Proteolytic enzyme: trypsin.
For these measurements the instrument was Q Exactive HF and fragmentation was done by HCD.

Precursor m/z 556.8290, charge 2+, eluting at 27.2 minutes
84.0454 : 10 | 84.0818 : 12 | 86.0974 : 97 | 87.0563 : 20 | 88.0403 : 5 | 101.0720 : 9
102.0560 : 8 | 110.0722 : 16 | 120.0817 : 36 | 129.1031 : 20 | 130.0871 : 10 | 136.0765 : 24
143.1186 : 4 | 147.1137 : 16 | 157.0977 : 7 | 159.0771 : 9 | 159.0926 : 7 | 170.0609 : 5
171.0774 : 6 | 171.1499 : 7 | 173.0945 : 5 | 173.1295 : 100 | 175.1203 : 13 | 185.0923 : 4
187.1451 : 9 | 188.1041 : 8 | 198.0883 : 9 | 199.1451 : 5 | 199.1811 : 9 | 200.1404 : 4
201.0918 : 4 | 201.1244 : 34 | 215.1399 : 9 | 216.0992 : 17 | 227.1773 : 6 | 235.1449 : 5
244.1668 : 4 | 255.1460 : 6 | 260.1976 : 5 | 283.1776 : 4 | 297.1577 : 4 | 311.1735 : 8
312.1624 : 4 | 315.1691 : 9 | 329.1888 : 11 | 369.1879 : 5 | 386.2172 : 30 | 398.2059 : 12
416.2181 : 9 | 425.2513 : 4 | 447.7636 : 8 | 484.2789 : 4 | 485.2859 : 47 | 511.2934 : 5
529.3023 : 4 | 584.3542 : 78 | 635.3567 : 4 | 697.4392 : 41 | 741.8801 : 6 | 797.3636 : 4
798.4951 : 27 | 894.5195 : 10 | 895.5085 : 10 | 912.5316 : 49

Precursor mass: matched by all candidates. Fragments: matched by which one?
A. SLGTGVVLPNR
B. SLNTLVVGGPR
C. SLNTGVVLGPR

It's B: SLNTLVVGGPR. Per candidate, the matched b and y ions number 6 for A, 11 for B and 8 for C.

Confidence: 99%
Peaks accounted for: 175.1203 = y1 +R, 386.2172 = y4 +GGP, 485.2859 = y5 +V, 584.3542 = y6 +V, 697.4392 = y7 +L, 798.4951 = y8 +T, 912.5316 = y9 +N, 201.1244 = b2 +SL, 315.1691 = b3 +N, 416.2181 = b4 +T, 529.3023 = b5 +L, 255.1460 = y2-17, 369.1879 = y4-17, 894.5195 = y9-18, 895.5085 = y9-17, 447.7636 = y9-18^2+, 297.1577 = b3-18, 398.2059 = b4-18, 511.2934 = b5-18, 173.1295 = a2, 129.1031 = internal-VG-28, 157.0977 = internal-VG, 171.1499 = internal-VV-28, 187.1451 = internal-TL-28, 188.1041 = internal-NT-28, 198.0883 = internal-NT-18, 199.1451 = internal-VV, 215.1399 = internal-TL, 216.0992 = internal-NT, 311.1735 = internal-VGGP, 86.0974 = imm. L/I, 87.0563 = imm. N